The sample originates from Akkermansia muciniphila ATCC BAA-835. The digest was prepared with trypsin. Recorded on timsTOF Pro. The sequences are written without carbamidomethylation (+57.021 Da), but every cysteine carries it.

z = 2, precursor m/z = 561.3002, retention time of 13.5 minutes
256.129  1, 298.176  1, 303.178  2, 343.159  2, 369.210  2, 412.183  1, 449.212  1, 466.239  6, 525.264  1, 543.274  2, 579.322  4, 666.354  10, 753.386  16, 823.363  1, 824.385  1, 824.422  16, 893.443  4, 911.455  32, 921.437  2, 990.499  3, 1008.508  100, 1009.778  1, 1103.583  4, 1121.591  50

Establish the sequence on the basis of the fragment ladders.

Converting the precursor at m/z 561.3002 (2+) to neutral mass gives 1120.586 Da.

Start at 19.018 (water plus a proton) and follow the y series from the C-terminus:
y? 303.178: +284.160 = possibly Q + R
y? 466.239: +163.061 = Y
y? 579.322: +113.083 = L/I
y? 666.354: +87.032 = S
y? 753.386: +87.032 = S
y? 824.422: +71.036 = A
y? 911.455: +87.033 = S
y? 1008.508: +97.053 = P
The gap from the last y ion to the whole peptide (MH+) is 113.09, which corresponds to L/I

The b-ion series, read from the N-terminus, with a start of 1.007 (one proton):
b? 298.176: +297.169 = a gap of unknown composition
b? 369.210: +71.034 = A
b? 543.274: +174.064 = a mass that would fit S + S

What the steps support is LPSASSLY[284.160]; they leave the rest open. Any L could be I.

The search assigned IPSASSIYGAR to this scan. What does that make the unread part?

GAR accounts for the 284.160 gap (calc. 284.160).
Calculated mass 1120.588 Da; observed 1120.586 Da.

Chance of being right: 0.99
Matched peaks: 256.13 int(PSA), 298.18 b3, 303.18 y3, 343.16 int(PSAS), 369.21 b4, 449.21 y4-NH3, 466.24 y4, 525.26 b6-H2O, 543.27 b6, 579.32 y5, 666.35 y6, 753.39 y7, 824.42 y8, 893.44 y9-H2O, 911.46 y9, 990.50 y10-H2O, 1008.51 y10, 1121.59 p